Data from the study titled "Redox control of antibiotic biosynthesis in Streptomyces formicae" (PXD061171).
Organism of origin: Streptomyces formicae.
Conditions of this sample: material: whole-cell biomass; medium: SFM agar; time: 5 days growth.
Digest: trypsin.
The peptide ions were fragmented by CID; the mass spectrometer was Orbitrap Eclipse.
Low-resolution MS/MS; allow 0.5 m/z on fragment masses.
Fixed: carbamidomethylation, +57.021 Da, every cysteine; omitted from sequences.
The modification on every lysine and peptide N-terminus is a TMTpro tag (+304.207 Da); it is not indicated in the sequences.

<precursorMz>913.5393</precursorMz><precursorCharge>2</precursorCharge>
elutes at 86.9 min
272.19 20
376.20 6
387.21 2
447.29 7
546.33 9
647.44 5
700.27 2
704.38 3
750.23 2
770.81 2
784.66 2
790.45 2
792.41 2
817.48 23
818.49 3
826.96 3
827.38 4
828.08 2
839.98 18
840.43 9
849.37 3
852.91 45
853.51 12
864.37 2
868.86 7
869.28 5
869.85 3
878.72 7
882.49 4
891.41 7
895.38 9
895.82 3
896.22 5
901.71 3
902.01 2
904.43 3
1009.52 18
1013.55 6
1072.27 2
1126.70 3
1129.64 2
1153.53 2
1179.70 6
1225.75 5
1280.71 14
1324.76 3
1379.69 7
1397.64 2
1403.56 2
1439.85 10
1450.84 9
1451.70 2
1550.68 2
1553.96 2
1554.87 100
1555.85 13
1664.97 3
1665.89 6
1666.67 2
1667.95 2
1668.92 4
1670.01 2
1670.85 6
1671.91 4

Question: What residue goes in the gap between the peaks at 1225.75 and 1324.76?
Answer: Gap 99.01: valine (V), residue mass 99.07.

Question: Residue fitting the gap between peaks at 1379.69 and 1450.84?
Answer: gap=71.15; residue=alanine (A); residue mass=71.04

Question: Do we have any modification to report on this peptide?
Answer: No reportable modification.

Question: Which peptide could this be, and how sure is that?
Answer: AAVTGLPVLVVDDPR (secure, 99%)

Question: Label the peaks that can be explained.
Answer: y2 at 272.19 | b1 at 376.20 | y3 at 387.21 | b2 at 447.29 | b3 at 546.33 | b4 at 647.44 | y6 at 700.27 | b5 at 704.38 | b6 at 817.48 | b6 13C at 818.49 | y8-NH3 at 895.38 | p-H2O^2 at 904.43 | y9 at 1009.52 | b8 at 1013.55 | b9 at 1126.70 | y11 at 1179.70 | b10 at 1225.75 | y12 at 1280.71 | b11 at 1324.76 | y13 at 1379.69 | b12 at 1439.85 | y14 at 1450.84 | y14 13C at 1451.70 | b13 at 1554.87 | b13 13C at 1555.85

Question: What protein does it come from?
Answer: UDP-N-acetylmuramoyl-L-alanyl-D-glutamate--2,6-diaminopimelate ligase (murE, A0A291Q6H7), residues 85 to 99.

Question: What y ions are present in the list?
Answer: y2, y3, y6, y9, y11, y12, y13 and y14.

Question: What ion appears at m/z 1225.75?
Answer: The peak at m/z 1225.75 comes from b10, that is, the first 10 residues (AAVTGLPVLV), charge 1+.

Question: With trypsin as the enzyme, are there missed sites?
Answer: No, none.